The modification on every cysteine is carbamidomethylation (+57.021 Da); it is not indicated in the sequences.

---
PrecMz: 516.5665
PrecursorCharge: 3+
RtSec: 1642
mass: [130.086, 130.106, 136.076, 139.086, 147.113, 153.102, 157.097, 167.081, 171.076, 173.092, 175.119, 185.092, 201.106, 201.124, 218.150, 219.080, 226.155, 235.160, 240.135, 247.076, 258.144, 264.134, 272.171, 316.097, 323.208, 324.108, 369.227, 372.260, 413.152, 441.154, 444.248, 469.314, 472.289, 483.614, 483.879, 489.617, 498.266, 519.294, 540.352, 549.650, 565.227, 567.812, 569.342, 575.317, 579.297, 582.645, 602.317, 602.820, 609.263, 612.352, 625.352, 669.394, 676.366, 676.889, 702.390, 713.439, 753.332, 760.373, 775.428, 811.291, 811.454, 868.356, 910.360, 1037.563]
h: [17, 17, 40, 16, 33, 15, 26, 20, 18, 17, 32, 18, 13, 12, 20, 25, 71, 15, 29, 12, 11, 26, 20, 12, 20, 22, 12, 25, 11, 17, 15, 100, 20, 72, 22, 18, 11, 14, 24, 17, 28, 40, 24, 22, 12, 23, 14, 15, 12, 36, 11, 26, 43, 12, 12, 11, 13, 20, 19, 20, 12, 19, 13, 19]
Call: DMS[+79.9663]PPEGDVAPPKK
How sure: 0.99
Modifications: phosphorylation on S3 | Elemental formula: C63H103N16O25PS | Precursor mass error: +2.5 ppm | Explained intensity: 29% | Bonds covered: 7 of 13 | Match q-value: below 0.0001 | From protein: Capping protein inhibiting regulator of actin like (Cracdl, E9Q3M9) | Organism: Mus musculus
Labelled peaks: y1-NH3 = 130.086 | y1 = 147.113 | a2 = 219.080 | y4++ = 235.160 | b2 = 247.076 | b3-H3PO4 = 316.097 | PPK internal = 323.208 | y3 = 372.260 | b4-H3PO4 = 413.152 | y4 = 469.314 | y5 = 540.352 | y11++ = 567.812 | y12-H3PO4++ = 602.317 | y12-H3PO4++ isotope = 602.820 | b8-H3PO4 = 811.291 | b9-H3PO4 = 910.360 | y10 = 1037.563

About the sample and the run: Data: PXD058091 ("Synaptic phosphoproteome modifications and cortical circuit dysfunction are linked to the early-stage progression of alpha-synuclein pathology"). The sample analysed here came from Mus musculus. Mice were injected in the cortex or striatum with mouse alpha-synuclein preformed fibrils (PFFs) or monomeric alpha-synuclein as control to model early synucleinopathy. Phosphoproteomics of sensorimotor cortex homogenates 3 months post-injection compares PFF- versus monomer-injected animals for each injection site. Sample conditions: strain: C57; material: sensorimotor cortex homogenate; treatment: monomeric alpha-synuclein (control); time: 3 months post-injection; extract: phosphopeptide enrichment (PolyMAC). Peptides were generated by digestion with trypsin. Note that the data were acquired on Orbitrap Fusion Lumos with HCD fragmentation.